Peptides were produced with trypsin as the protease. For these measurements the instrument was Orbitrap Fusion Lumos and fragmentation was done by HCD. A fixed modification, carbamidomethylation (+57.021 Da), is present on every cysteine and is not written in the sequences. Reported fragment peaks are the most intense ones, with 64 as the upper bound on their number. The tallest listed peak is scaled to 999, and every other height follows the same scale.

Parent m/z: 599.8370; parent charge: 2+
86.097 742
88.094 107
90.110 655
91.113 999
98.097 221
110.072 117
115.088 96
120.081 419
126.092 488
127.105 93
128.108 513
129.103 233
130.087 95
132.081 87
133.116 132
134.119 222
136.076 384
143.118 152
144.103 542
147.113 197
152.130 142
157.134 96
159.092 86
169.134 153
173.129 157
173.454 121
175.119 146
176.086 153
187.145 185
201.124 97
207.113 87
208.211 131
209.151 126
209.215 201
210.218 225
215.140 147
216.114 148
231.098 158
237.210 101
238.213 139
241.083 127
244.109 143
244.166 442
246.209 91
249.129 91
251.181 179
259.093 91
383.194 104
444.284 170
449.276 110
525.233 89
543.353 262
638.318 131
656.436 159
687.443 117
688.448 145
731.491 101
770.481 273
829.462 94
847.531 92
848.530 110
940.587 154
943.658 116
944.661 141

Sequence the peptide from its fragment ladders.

Precursor m/z 599.8370, charge 2+, neutral mass 1197.659 Da.

y series read C-terminus first; origin at water plus a proton (19.018):
y1 147.113: +128.095 = K
y2 244.166: +97.053 = P
y4 444.284: +200.118 = a gap (could be L/I + S, or T + V, in either order)
y5 543.353: +99.069 = V
y6 656.436: +113.083 = L/I
y7 770.481: +114.045 = N
y9 940.587: +170.106 = a gap (could be A + V, or G + L/I, in either order)
From the last y ion up to MH+: 258.08 = possibly E + E

Together the steps give <258.08><170.106>NLV<200.118>PK, with each open stretch written as its mass. Each L may be isoleucine.

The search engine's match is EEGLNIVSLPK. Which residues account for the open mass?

Gap 258.08 -> EE (258.085)
Gap 170.106 -> GL (170.106)
Gap 200.118 -> SL (200.116)
The whole peptide comes to 1197.661 Da, against 1197.659 measured.

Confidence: 0.99
Ions assigned: 86.097 Imm-L/I | 129.103 y1-H2O | 130.087 y1-NH3 | 147.113 y1 | 231.098 a2 | 241.083 b2-H2O | 244.166 y2 | 259.093 b2 | 444.284 y4 | 525.233 b5-H2O | 543.353 y5 | 638.318 b6-H2O | 656.436 y6 | 770.481 y7 | 940.587 y9